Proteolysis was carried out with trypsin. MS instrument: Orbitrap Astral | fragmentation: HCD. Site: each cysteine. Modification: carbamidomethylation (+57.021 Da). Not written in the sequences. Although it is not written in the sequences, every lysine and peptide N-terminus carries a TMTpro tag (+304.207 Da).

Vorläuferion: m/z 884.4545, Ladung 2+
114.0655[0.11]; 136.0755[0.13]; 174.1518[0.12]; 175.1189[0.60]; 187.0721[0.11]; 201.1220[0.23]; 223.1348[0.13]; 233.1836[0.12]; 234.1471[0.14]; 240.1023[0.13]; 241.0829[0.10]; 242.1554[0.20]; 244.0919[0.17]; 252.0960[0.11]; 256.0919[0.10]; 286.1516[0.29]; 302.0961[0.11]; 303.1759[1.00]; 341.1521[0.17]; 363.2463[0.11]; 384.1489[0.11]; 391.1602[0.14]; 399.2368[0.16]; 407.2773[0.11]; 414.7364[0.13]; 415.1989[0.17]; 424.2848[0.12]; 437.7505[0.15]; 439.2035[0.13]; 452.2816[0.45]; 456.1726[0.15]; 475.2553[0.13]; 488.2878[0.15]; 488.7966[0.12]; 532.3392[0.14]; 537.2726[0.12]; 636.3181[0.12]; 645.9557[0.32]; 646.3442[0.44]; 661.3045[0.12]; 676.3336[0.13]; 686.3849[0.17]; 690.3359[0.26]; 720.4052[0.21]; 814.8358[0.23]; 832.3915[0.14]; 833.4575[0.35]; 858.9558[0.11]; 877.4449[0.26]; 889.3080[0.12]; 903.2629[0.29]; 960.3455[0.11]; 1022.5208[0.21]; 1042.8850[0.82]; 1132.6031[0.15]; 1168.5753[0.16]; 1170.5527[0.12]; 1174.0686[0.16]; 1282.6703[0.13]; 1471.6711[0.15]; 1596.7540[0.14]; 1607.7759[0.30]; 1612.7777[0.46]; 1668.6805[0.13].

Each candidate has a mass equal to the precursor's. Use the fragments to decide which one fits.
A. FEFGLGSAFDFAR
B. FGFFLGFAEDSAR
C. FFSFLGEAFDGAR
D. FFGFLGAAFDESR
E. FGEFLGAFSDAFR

C: FFSFLGEAFDGAR.

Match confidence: very strong
Annotation:
ion	m/z
y1	175.1189
internal DGA	244.0919
y3-NH3	286.1516
y3	303.1759
internal AFDG	391.1602
a1	424.2848
b1	452.2816
y6	636.3181
b3	686.3849
b4	833.4575
b7	1132.6031